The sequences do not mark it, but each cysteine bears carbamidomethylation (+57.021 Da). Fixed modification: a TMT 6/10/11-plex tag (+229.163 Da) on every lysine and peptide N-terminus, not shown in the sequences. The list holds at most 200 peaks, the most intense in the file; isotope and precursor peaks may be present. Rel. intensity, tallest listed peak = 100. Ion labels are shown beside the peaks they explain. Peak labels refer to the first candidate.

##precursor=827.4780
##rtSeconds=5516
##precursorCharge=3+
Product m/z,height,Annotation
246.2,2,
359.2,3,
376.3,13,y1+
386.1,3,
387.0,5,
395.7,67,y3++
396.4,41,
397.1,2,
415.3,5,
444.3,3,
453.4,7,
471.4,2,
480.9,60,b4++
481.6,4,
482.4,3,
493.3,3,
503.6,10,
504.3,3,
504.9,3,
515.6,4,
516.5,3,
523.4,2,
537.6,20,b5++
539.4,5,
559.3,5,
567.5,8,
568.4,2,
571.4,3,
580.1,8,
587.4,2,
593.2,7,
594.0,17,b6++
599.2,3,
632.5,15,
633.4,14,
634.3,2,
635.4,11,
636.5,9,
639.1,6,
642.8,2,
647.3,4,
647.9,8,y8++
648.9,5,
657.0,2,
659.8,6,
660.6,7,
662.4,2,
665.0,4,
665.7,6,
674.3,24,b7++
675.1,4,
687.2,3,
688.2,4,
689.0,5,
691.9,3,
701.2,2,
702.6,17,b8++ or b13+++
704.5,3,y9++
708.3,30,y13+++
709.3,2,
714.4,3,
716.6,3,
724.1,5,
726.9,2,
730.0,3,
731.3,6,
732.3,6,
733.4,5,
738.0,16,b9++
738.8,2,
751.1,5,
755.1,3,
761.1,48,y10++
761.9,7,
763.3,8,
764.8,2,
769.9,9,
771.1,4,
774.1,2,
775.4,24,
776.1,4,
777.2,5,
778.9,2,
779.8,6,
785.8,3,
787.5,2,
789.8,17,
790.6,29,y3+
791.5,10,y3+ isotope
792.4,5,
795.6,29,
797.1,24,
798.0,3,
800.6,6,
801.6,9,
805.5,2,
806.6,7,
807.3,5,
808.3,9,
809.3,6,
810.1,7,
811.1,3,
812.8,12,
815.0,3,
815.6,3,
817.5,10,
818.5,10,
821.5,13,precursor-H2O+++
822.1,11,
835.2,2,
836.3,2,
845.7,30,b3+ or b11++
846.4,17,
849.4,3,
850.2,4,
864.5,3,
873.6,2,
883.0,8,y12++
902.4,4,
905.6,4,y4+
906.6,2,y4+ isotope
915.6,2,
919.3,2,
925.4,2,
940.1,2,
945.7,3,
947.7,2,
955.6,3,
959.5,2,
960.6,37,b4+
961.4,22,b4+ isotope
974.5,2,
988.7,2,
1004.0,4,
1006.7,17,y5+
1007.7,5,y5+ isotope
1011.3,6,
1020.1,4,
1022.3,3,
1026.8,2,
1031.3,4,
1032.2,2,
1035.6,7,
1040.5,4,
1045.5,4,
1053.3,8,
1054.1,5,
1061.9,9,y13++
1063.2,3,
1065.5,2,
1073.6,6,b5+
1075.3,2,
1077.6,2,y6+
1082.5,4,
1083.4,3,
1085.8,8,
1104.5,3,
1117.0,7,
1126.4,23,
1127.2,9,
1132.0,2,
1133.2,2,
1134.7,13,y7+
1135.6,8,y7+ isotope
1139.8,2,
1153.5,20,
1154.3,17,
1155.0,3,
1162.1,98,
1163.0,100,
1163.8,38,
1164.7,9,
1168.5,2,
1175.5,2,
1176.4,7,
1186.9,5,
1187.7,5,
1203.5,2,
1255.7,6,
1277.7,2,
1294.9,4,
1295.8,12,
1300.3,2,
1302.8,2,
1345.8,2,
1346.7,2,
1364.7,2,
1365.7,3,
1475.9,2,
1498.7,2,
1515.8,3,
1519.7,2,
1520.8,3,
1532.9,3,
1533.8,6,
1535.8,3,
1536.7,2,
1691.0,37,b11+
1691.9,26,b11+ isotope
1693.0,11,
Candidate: EKEDLLCGATDGKK
Estimated probability: 99%
Runners-up: none found
Modifications: only the fixed ones
Chemical formula: C96[13C]16H190N22[15N]4O33S
Bonds covered: 11 of 13
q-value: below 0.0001
Species: Homo sapiens
Observed mass: 2479.412 Da
Residues whose order the peaks leave open: E3-D4, G12-K13

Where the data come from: The material is from Homo sapiens. Digestion enzyme: trypsin. The fragmentation method was CID, and the measurements were made on Orbitrap Fusion. Fragment m/z values are accurate only to about 0.5.